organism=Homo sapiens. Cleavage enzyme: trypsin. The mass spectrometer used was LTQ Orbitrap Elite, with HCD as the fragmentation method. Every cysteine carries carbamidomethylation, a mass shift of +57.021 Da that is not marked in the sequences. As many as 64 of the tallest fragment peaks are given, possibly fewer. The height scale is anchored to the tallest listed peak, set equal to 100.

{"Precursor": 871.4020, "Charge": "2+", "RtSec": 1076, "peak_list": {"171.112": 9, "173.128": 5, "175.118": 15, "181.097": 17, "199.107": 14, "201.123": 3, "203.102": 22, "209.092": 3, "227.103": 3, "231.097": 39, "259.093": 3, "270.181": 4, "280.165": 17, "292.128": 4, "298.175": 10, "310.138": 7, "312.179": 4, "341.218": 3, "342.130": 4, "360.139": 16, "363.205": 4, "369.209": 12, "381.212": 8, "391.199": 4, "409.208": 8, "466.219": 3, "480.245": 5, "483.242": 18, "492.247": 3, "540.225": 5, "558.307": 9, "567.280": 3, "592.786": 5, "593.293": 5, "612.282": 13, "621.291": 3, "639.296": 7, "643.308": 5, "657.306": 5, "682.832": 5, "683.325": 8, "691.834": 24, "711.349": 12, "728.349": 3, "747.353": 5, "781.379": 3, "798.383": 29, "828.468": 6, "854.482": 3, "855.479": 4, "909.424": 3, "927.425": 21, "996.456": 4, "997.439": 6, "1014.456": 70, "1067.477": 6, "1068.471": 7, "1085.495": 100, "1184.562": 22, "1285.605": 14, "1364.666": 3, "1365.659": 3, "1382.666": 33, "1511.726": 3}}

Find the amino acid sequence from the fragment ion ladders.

The precursor, m/z 871.4020 with charge state 2+, has neutral mass 1740.789 Da.

y-ion ladder, read starting at the C-terminus, from H2O plus a proton (19.018):
y1 175.118: +156.100 = R
y2 312.179: +137.061 = H
y4 483.242: +171.063 = a gap consistent with G + N
y5 612.282: +129.040 = E
y6 711.349: +99.067 = V
y7 798.383: +87.034 = S
y8 927.425: +129.042 = E
y9 1014.456: +87.031 = S
y10 1085.495: +71.039 = A
y11 1184.562: +99.067 = V
y12 1285.605: +101.043 = T
y13 1382.666: +97.061 = P
From the last y ion to the whole peptide (MH+): 359.13 = a stretch that the mass alone does not identify

Start at 1.007 (a proton) and follow the b series from the N-terminus:
b2 231.097: +230.090 = a gap consistent with E + T, or M + V
b3 360.139: +129.042 = E
b? 657.306: +297.167 = a stretch that the mass alone does not identify
b? 728.349: +71.043 = A

Sequence with mass gaps: <gap 230.090>EPTVASESVE<gap 171.063>HR.

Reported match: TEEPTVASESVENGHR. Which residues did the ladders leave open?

- TE: calculated 230.090, observed 230.090
- NG: calculated 171.064, observed 171.063
The peptide's calculated mass is 1740.791 Da.

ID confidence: near certain, 99%
Ion assignments: 171.112 VA internal | 173.128 TV-CO internal | 175.118 y1+ | 181.097 PT-H2O internal | 199.107 PT internal | 201.123 TV internal | 203.102 a2+ | 209.092 EP-H2O internal | 227.103 EP internal | 231.097 b2+ | 259.093 EE internal | 280.165 PTV-H2O internal | 298.175 PTV internal | 312.179 y2+ | 342.130 b3-H2O+ | 360.139 b3+ | 466.219 y4-NH3+ | 483.242 y4+ | 540.225 b5-H2O+ | 592.786 y11++ | 593.293 y11++ M+1 | 612.282 y5+ | 639.296 b6-H2O+ | 643.308 y12++ | 657.306 b6+ | 682.832 y13-H2O++ | 683.325 y13-NH3++ | 691.834 y13++ | 711.349 y6+ | 728.349 b7+ | 747.353 y14-H2O++ | 798.383 y7+ | 927.425 y8+ | 996.456 y9-H2O+ | 997.439 y9-NH3+ | 1014.456 y9+ | 1067.477 y10-H2O+ | 1068.471 y10-NH3+ | 1085.495 y10+ | 1184.562 y11+ | 1285.605 y12+ | 1382.666 y13+